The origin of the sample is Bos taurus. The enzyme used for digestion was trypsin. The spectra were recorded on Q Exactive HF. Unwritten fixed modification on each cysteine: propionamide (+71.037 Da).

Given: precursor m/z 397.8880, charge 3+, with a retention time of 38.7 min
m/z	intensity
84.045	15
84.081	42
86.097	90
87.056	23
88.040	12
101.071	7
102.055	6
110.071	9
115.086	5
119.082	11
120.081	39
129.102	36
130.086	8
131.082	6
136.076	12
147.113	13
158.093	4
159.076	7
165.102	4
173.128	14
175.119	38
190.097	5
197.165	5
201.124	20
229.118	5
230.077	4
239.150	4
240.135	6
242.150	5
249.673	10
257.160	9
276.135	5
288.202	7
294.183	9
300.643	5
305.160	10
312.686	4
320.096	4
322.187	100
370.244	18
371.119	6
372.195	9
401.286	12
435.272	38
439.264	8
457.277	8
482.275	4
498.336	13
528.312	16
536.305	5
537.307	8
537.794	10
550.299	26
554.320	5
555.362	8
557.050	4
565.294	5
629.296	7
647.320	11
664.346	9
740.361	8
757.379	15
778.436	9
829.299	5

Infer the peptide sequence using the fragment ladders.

In neutral form, the 3+ precursor at m/z 397.8880 has a mass of 1190.642 Da.

y ions in order from the C-terminus, measured from water plus a proton (19.018):
y1 175.119: +156.101 = R
y2 322.187: +147.068 = F
y3 435.272: +113.085 = L/I
y4 550.299: +115.027 = D
y5 664.346: +114.047 = N
Between the last y ion and the whole peptide (MH+): 527.30 = residues left unassigned

b ions in order from the N-terminus, measured from a proton (1.007):
b2 257.160: +256.153 = tentatively K + Q, order unknown
b3 370.244: +113.084 = L/I
b4 457.277: +87.033 = S
b5 528.312: +71.035 = A
b7 757.379: +229.067 = tentatively D + N, order unknown
Beyond the last b ion, up to the whole peptide (MH+, less water): 416.26 = residues left unassigned

Together the steps give {256.153}LSANDLFR, with each open stretch written as its mass. L = Leu or Ile.

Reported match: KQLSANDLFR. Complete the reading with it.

256.153 Da is KQ, whose residues add up to 256.154.
Peptide mass: 1190.641 Da (calculated).

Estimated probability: 0.99
Explained peaks: Q-NH3 immonium at 84.05; K-NH3 immonium at 84.08; L/I immonium at 86.10; N immonium at 87.06; D immonium at 88.04; Q immonium at 101.07; b2-H2O++ at 120.08; internal SA-CO at 131.08; y1-NH3+ at 158.09; internal SA at 159.08; internal LS-CO at 173.13; y1+ at 175.12; internal LS at 201.12; internal DL at 229.12; internal ND at 230.08; b2-H2O+ at 239.15; b2-NH3+ at 240.14; internal QL at 242.15; b2+ at 257.16; y2-NH3+ at 305.16; y2+ at 322.19; b3+ at 370.24; y3+ at 435.27; b4-H2O+ at 439.26; b4+ at 457.28; b5+ at 528.31; y4+ at 550.30; y5-NH3+ at 647.32; y5+ at 664.35; b7-NH3+ at 740.36; b7+ at 757.38